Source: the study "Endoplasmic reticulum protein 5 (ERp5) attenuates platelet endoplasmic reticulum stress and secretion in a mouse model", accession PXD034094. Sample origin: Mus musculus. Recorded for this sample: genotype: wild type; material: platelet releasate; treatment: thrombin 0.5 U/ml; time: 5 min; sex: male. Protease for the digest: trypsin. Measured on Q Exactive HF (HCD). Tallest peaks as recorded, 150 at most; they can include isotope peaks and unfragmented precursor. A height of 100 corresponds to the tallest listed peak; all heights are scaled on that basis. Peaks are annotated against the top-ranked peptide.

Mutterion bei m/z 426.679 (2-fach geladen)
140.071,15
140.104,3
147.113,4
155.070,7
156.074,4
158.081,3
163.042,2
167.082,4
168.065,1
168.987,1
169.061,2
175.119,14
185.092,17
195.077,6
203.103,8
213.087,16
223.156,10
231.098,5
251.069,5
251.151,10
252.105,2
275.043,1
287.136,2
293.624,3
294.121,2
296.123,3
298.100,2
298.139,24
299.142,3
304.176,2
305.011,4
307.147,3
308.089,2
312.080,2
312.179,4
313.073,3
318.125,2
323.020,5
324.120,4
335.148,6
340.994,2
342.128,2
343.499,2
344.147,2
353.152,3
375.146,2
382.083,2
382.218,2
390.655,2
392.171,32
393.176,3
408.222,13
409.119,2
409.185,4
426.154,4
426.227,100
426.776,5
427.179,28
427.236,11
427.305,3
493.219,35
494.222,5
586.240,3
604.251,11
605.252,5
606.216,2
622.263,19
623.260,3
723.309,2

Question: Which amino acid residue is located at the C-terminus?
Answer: The residue is arginine (R).

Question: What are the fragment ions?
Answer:
493.219 y4
392.171 y3
622.263 y5
213.087 b2-H2O
175.119 y1
604.251 y5-H2O
203.103 a2
335.148 y2
494.222 y4 M+1
605.252 y5-H2O M+1
231.098 b2
393.176 y3 M+1
353.152 y6-H2O²⁺
623.260 y5 M+1
318.125 y2-NH3
375.146 y3-NH3
342.128 b3-H2O
723.309 y6

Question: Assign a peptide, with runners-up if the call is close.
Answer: ETETGC(+57.02)R (high, 99%)

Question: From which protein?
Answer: Murinoglobulin-1 (Mug1, P28665), residues 271 to 277.

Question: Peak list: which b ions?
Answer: b2.

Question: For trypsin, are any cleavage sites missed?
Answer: None present.

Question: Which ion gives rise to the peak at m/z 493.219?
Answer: The ion observed at m/z 493.219 is y4. It represents the last 4 residues (TGCR), charge 1+.